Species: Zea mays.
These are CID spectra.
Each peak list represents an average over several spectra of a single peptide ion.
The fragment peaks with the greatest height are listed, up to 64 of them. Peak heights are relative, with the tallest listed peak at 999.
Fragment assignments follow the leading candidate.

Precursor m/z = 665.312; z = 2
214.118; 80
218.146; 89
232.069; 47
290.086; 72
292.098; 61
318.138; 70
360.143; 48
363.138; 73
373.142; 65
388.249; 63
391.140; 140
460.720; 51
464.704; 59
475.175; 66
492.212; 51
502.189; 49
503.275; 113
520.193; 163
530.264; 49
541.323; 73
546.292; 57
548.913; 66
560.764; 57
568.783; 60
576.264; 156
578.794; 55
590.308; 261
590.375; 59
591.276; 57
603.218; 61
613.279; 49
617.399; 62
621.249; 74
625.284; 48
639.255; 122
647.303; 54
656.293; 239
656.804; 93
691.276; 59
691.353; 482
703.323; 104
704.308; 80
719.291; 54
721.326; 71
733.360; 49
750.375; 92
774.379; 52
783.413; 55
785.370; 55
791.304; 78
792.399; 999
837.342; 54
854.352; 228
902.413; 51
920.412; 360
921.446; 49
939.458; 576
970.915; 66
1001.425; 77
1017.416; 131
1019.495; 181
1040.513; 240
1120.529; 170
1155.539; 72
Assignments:
- y_2, 218.15
- y_4, 388.25
- y_5, 503.28
- y_6, 590.31
- y_7, 691.35
- y_8, 792.40
- y_9, 939.46
- y_10, 1040.51
- y_11, 1155.54
- b_4, 391.14
- b_6, 639.26
- y_8-H2O, 774.38
- y_9-H2O, 921.45
- y_12-NH3++, 613.28
- b_5-H2O, 520.19
- b_6-H2O, 621.25
- precursor-H2O++, 656.29
- precursor-H2O++ isotope, 656.80
Peptide matches:
1) SSDTFTTSDGIAK | almost certain, 99%
PTMs: none; Elemental formula: C55H88N14O24; Monoisotopic mass: 1328.6096 Da; Explained intensity: 51%; Cleavages seen: 9 of 12; Residues the ladder does not order: G10-I11, A12-K13